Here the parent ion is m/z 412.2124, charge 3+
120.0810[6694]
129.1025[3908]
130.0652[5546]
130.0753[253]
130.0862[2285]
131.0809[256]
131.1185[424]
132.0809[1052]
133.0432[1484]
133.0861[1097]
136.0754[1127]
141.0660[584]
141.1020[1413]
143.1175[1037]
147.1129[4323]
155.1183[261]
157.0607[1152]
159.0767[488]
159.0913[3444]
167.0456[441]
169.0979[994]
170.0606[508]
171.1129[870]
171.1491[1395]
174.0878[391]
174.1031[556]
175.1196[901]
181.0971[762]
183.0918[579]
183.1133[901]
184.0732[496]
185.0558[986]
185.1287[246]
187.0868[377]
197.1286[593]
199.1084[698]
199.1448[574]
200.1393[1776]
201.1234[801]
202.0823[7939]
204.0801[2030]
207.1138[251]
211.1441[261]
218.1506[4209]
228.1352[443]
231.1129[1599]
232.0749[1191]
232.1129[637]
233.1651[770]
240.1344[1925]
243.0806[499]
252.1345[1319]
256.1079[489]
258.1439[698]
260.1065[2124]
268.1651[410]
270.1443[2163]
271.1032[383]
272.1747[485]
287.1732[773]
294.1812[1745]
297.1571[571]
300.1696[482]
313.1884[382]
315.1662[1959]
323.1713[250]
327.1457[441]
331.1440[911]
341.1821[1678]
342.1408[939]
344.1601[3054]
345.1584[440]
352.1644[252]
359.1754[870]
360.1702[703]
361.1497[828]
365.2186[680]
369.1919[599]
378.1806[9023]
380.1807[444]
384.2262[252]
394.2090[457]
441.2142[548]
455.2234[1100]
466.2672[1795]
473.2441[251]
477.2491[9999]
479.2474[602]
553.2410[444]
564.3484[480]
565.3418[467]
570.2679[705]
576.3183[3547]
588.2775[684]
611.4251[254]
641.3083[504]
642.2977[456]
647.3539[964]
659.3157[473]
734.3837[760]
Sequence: SNIWSAVVC[Carbamidomethyl]AK
Confidence: confident, 99%
Also possible: none close
PTMs: carbamidomethylation on C9
Calculated mass: 1233.6176 Da
Mass error: -1.8 ppm
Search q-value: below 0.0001
Measured neutral mass: 1233.615 Da
Order taken from the database: S1-N2
Fragment annotation: 147.1129 y1 +K; 218.1506 y2 +A; 378.1806 y3 +C[Carbamidomethyl]; 477.2491 y4 +V; 576.3183 y5 +V; 647.3539 y6 +A; 734.3837 y7 +S; 202.0823 b2 +SN; 315.1662 b3 +I; 588.2775 b5 +WS; 659.3157 b6 +A; 129.1025 y1-H2O; 130.0862 y1-NH3; 200.1393 y2-H2O; 201.1234 y2-NH3; 360.1702 y3-H2O; 361.1497 y3-NH3; 184.0732 b2-H2O; 185.0558 b2-NH3; 297.1571 b3-H2O; 570.2679 b5-H2O; 641.3083 b6-H2O; 174.0878 a2; 287.1732 a3; 131.0809 internal SA-CO; 141.0660 internal SA-H2O; 143.1175 internal AV-CO; 159.0767 internal SA; 171.1129 internal AV; 171.1491 internal VV-CO; 199.1448 internal VV; 204.0801 internal C[Carbamidomethyl]A-CO; 228.1352 internal NI; 232.0749 internal C[Carbamidomethyl]A; 232.1129 internal VC[Carbamidomethyl]-CO; 240.1344 internal SAV-H2O; 258.1439 internal SAV; 260.1065 internal VC[Carbamidomethyl]; 272.1747 internal IW-CO; 300.1696 internal IW; 327.1457 internal WSA-H2O; 331.1440 internal VC[Carbamidomethyl]A; 345.1584 internal WSA; 359.1754 internal VVC[Carbamidomethyl]; 133.0432 C(cam) immonium; 159.0913 W immonium

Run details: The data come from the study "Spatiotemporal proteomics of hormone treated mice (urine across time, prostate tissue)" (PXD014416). Sample source (organism): Mus musculus. Sample details: material: prostate; treatment: untreated; time: 8 weeks. The protease here was trypsin. The peptide ions were fragmented by HCD; the mass spectrometer was Q Exactive.